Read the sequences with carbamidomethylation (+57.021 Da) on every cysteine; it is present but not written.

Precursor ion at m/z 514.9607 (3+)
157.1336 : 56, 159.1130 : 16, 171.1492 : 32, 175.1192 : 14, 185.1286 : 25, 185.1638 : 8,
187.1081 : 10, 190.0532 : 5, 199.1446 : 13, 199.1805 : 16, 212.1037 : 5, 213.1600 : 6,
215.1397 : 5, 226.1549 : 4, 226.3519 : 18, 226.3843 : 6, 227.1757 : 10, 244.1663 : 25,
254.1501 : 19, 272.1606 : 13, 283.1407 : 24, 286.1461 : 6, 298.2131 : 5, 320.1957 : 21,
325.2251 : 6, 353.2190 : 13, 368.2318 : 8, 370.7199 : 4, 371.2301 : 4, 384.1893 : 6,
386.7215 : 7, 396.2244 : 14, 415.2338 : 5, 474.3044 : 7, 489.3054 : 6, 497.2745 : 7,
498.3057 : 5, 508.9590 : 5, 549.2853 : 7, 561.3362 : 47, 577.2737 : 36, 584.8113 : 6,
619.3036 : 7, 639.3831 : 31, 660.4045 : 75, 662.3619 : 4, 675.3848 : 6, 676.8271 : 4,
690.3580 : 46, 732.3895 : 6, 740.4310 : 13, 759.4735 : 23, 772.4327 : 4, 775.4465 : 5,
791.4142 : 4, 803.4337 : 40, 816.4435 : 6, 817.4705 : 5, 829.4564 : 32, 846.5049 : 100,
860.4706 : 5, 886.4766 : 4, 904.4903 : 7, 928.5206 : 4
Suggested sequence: QRYEILTPNAIPK
Est. probability: 90%
Modifications: none
Elemental formula: C70H115N19O20
Theoretical neutral mass: 1541.8566 Da
Precursor error: +2.4 ppm
Bonds covered: 5 of 12
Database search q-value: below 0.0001
Stretches of unproven order: Q1-E4, P8-I11, P12-K13
Fragment assignments: 226.1549 -> y2-18 | 244.1663 -> y2 | 283.1407 -> int. PNA | 320.1957 -> y6^2 | 370.7199 -> y7^2 | 384.1893 -> int. TPNA | 396.2244 -> int. PNAI | 508.9590 -> parent-18^3 | 577.2737 -> b4 | 584.8113 -> b10-18^2 | 639.3831 -> y6 | 662.3619 -> a5 | 690.3580 -> b5 | 740.4310 -> y7 | 886.4766 -> b7-18 | 904.4903 -> b7
Further peaks fit a co-eluting peptide: ALSVVSTVVR (2+, m/z 515.82): 175.1192 -> y1 | 185.1286 -> b2 | 272.1606 -> b3 | 371.2301 -> b4 | 474.3044 -> y4 | 561.3362 -> y5 | 660.4045 -> y6 | 759.4735 -> y7 | 846.5049 -> y8

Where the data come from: Sample organism: Homo sapiens. Conditions of this sample: strain: MCF7; material: cells; extract: pan-14-3-3 immunoprecipitation. Enzyme: trypsin. Mass spectrometer: Orbitrap Exploris 480. Fragmentation method: HCD.